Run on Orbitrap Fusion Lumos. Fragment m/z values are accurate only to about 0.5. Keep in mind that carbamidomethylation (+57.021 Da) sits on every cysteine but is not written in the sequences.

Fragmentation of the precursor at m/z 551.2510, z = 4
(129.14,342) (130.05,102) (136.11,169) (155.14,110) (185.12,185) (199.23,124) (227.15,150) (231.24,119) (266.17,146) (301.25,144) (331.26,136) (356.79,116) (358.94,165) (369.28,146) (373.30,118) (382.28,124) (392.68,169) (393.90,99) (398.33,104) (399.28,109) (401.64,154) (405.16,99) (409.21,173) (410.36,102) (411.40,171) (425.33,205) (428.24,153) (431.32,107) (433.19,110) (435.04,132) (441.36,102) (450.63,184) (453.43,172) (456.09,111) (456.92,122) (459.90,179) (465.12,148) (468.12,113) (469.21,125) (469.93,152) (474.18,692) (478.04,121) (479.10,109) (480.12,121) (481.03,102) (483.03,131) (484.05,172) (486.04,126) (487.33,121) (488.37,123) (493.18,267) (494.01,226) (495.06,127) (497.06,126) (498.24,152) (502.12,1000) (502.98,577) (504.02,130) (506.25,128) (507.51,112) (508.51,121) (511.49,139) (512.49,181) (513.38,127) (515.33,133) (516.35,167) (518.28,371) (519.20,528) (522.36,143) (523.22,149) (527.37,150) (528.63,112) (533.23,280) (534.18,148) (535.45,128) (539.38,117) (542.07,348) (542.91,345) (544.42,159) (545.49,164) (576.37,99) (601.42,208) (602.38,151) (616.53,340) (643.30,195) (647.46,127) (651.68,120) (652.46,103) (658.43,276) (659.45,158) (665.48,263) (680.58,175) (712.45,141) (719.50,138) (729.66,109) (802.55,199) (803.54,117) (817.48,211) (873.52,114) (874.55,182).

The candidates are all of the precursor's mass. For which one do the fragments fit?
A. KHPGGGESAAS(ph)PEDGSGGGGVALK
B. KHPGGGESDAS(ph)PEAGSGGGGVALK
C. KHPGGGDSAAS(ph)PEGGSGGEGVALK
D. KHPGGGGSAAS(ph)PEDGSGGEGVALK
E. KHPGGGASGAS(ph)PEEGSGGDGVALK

B - KHPGGGESDAS(ph)PEAGSGGGGVALK. Matching the b and y ions to the spectrum gives 16 for A, 19 for B, 9 for C, 14 for D and 16 for E.

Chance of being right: 0.85
Alternative assignments: KHPGGGES(ph)DASPEAGSGGGGVALK - 0.15
Fragment annotation for the leading candidate: 502.12: y12²⁺, 129.14: y1-H2O, 616.53: b13-H3PO4²⁺, 658.43: y8, 665.48: b13²⁺, 601.42: y7, 802.55: y10, 544.42: y6, 266.17: b2, 331.26: y3, 487.33: y5, 803.54: y10+i, 873.52: y11